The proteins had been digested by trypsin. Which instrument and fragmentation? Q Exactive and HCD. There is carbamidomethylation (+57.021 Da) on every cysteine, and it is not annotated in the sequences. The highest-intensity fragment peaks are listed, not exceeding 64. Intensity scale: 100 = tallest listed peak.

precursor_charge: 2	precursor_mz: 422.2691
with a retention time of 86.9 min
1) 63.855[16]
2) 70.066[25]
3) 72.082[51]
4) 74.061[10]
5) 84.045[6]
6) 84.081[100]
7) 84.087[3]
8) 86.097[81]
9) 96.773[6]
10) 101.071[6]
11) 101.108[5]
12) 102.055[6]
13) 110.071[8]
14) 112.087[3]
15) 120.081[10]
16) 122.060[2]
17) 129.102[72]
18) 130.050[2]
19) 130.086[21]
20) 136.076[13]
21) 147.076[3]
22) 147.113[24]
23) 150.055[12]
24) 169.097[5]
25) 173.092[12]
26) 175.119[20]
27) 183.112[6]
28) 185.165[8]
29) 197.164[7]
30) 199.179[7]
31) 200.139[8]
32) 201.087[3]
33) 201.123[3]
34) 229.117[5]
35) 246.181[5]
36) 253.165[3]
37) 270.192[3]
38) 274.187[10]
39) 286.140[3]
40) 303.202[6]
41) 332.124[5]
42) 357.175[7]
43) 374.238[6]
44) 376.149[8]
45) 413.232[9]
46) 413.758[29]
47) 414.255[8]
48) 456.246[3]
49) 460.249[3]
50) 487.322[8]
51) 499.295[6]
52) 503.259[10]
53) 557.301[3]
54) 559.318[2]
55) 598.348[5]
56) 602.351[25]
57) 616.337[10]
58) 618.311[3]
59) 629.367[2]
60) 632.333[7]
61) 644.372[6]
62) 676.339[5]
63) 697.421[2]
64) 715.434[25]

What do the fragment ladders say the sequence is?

Neutral mass 842.524 Da (precursor m/z 422.2691, 2+).

The y series goes from the C-terminus, and its starting value is water plus a proton (19.018):
y1 147.113: +128.095 = K
y2 246.181: +99.068 = V
y3 303.202: +57.021 = G
y4 374.238: +71.036 = A
y5 487.322: +113.084 = L/I
y6 602.351: +115.029 = D
y7 715.434: +113.083 = L/I
Gap from the last y ion to MH+: 128.10 = K

For the b series, read from the N-terminus and start from a proton (1.007):
b? 598.348: +597.341 = a stretch of undetermined residues
b? 697.421: +99.073 = V
Mass difference, last b ion to MH+ minus H2O: 128.10 = K

Answer: the peptide is KLDLAGVK, with calculated mass 842.523 Da. Telling L from I takes more than these masses.

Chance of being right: 99%
Annotated peaks: 147.113 -> y1 +K | 246.181 -> y2 +V | 303.202 -> y3 +G | 374.238 -> y4 +A | 487.322 -> y5 +L | 602.351 -> y6 +D | 715.434 -> y7 +L | 598.348 -> b6 | 697.421 -> b7 +V | 129.102 -> y1-H2O | 130.086 -> y1-NH3 | 101.108 -> a1 | 413.758 -> precursor-NH3²⁺ | 357.175 -> internal-DLAG | 72.082 -> immonium V | 84.081 -> immonium K-NH3 | 86.097 -> immonium L/I